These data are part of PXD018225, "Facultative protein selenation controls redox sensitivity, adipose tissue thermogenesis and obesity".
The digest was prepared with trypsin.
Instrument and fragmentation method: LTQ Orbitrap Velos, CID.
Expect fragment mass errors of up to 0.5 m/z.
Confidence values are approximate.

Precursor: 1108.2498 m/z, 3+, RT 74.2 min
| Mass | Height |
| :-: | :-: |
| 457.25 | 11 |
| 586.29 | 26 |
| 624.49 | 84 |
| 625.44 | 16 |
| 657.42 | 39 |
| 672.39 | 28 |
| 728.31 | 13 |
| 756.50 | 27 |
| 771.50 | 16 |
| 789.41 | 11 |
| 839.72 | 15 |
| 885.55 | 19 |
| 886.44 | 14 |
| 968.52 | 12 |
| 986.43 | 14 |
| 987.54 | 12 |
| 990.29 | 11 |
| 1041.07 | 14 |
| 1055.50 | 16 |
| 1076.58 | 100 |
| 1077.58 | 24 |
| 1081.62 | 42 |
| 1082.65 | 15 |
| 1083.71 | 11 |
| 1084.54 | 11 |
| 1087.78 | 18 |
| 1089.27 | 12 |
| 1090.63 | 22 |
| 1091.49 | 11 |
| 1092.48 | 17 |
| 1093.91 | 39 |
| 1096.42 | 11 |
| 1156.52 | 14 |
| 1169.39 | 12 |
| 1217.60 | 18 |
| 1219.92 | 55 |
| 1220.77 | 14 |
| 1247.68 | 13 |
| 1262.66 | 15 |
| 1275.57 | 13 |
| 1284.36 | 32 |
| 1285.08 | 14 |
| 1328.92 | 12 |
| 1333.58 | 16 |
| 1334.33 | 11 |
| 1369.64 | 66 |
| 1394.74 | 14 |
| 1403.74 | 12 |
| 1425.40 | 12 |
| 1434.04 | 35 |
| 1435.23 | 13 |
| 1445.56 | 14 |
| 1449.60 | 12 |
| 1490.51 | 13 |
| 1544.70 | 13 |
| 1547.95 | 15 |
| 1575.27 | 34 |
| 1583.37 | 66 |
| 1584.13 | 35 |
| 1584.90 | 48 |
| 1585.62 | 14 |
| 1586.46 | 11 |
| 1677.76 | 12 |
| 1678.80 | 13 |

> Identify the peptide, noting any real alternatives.
(tmt)-NLEAVETLGSTSTIC(nem)SDK(tmt)TGTLTQNR - 0.99

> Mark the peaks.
{"b2": 457.25, "b3": 586.29, "y9^2": 624.49, "b4": 657.42, "b5": 756.50, "y7-H2O": 771.50, "y7": 789.41, "y12^2": 839.72, "b6": 885.55, "b7-H2O": 968.52, "b7": 986.43, "y15^2": 990.29, "b8-H2O": 1081.62, "b9": 1156.52, "y19^2": 1169.39, "b18^2": 1217.60, "y20^2": 1219.92, "y9": 1247.68, "y21^2": 1284.36, "y22^2": 1333.58, "y23^2": 1369.64, "y24^2": 1434.04, "y11": 1449.60, "y25^2": 1490.51, "b25^2": 1575.27, "y12": 1677.76, "y12 13C": 1678.80}

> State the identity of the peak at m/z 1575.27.
Ion: b25^2. m/z: 1575.27. Corresponds to the first 25 residues (NLEAVETLGSTSTICSDKTGTLTQN), charge 2+.

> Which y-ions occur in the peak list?
y7, y9, y11, y12, y15, y19, y20, y21, y22, y23, y24 and y25.